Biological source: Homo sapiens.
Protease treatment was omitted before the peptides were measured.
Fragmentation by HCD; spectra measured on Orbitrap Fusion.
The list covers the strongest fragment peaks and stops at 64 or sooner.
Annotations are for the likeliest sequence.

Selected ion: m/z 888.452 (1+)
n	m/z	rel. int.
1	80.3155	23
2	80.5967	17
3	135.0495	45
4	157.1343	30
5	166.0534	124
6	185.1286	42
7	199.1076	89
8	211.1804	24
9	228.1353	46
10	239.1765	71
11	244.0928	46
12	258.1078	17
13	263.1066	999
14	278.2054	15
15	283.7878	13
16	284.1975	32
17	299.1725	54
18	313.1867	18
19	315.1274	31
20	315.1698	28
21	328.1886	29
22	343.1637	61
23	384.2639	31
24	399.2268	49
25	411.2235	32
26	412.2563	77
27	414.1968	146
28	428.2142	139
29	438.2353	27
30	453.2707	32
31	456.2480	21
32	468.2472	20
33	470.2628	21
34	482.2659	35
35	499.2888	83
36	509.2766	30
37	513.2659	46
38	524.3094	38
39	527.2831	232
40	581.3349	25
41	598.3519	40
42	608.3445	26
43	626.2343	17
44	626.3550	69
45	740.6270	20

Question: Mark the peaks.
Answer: y1+ at 166.0534 | y2+ at 263.1066 | b2+ at 185.1286 | b3+ at 284.1975 | b4+ at 399.2268 | b5+ at 470.2628 | b6+ at 527.2831 | b7+ at 626.3550 | y2-CH4SO+ at 199.1076 | b6-H2O+ at 509.2766 | b7-H2O+ at 608.3445 | a2+ at 157.1343 | a6+ at 499.2888 | AGV internal at 228.1353 | DAG internal at 244.0928 | LVD internal at 328.1886 | VDAG internal at 343.1637

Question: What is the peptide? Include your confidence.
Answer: ALVDAGVPM[Oxidation] 99%

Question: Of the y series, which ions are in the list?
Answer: y1 and y2.

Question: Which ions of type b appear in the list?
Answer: b2, b3, b4, b5, b6 and b7.

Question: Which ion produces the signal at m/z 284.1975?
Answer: m/z 284.1975 = b3+; the first 3 residues (ALV), charge 1+.

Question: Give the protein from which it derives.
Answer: Exosome complex component RRP46 (EXOSC5, Q9NQT4), residues 140 to 148.